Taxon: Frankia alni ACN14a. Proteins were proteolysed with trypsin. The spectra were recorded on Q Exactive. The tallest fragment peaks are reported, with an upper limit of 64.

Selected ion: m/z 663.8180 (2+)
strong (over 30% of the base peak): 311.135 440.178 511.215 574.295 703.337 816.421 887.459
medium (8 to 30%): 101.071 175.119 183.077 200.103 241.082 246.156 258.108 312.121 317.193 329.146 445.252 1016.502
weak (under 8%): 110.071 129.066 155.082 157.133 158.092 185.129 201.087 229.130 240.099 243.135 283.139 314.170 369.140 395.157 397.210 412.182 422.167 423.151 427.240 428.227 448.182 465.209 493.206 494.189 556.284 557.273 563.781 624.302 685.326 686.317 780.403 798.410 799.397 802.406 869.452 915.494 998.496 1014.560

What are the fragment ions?
immonium Q: 101.071
a2: 155.082
internal AI-CO: 157.133
y1-NH3: 158.092
y1: 175.119
b2: 183.077
internal AI: 185.129
internal AQ: 200.103
internal EA: 201.087
y2-NH3: 229.130
internal QE-H2O: 240.099
internal IE: 243.135
y2: 246.156
internal QE: 258.108
a3: 283.139
b3: 311.135
internal EAI: 314.170
y3: 317.193
internal AQE: 329.146
a4: 412.182
b4-H2O: 422.167
b4-NH3: 423.151
y4-H2O: 427.240
y4-NH3: 428.227
b4: 440.178
y4: 445.252
b5-H2O: 493.206
b5-NH3: 494.189
b5: 511.215
y5-H2O: 556.284
y5-NH3: 557.273
y10-H2O^2+: 563.781
y5: 574.295
b6: 624.302
y6-H2O: 685.326
y6-NH3: 686.317
y6: 703.337
y7-H2O: 798.410
y7-NH3: 799.397
y7: 816.421
y8-H2O: 869.452
y8: 887.459
y9-H2O: 998.496
y9: 1016.502

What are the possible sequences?
(-17.03)-QAQEAIEEQAAR
Probability: 99%

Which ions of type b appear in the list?
b2, b3, b4, b5 and b6.

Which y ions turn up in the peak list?
y1, y2, y3, y4, y5, y6, y7, y8 and y9.

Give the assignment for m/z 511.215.
m/z 511.215 represents b5, namely the first 5 residues (QAQEA), charge 1+.